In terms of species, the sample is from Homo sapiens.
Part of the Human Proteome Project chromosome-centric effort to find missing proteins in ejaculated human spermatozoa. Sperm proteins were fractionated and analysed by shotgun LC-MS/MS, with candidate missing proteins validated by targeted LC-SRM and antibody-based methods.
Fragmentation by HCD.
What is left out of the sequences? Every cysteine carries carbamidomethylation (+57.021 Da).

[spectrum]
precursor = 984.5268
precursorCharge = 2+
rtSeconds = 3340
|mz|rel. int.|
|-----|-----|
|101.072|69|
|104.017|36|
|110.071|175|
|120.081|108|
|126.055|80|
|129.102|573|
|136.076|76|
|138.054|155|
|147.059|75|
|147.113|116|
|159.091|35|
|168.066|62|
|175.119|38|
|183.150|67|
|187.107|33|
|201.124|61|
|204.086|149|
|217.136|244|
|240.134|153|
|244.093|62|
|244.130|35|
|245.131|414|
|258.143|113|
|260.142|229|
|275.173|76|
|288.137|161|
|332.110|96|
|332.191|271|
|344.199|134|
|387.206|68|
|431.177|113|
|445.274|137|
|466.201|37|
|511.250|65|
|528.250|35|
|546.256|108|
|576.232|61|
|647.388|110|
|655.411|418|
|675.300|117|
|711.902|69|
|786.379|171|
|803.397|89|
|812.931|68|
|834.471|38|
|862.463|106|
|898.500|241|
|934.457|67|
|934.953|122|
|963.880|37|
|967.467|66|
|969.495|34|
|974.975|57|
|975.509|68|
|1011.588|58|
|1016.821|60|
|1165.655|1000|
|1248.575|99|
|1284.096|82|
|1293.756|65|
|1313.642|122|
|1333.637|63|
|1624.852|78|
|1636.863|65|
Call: MLVSDEKPGIGGEPLLGQK - 99%
Monoisotopic mass: 1967.0398 Da; Mass error: -0.4 ppm; Bond coverage: 12 of 18; Source protein: EF-hand domain-containing family member C2 (EFHC2, Q5JST6); Location: 34-52; Species: Homo sapiens; Order not shown by the fragments: M1-L2, S4-D5, P8-G9, G11-E13, P14-L15
Marked peaks:
* 101.072 = Q immonium
* 129.102 = y1-H2O
* 147.113 = y1
* 187.107 = int. VS
* 217.136 = a2
* 244.093 = int. GGE
* 245.131 = b2
* 258.143 = y2-NH3
* 275.173 = y2
* 332.110 = int. SDE
* 332.191 = y3
* 344.199 = b3
* 431.177 = int. VSDE
* 445.274 = y4
* 511.250 = int. PGIGGE
* 528.250 = b5-H2O
* 546.256 = b5
* 647.388 = y13++
* 655.411 = y6
* 675.300 = b6
* 711.902 = y14++
* 786.379 = b7-NH3
* 803.397 = b7
* 812.931 = y16++
* 862.463 = y17++
* 898.500 = y9
* 975.509 = precursor-H2O++
* 1011.588 = y10
* 1165.655 = y12
* 1293.756 = y13
* 1313.642 = b13
* 1624.852 = y16
* 1636.863 = b16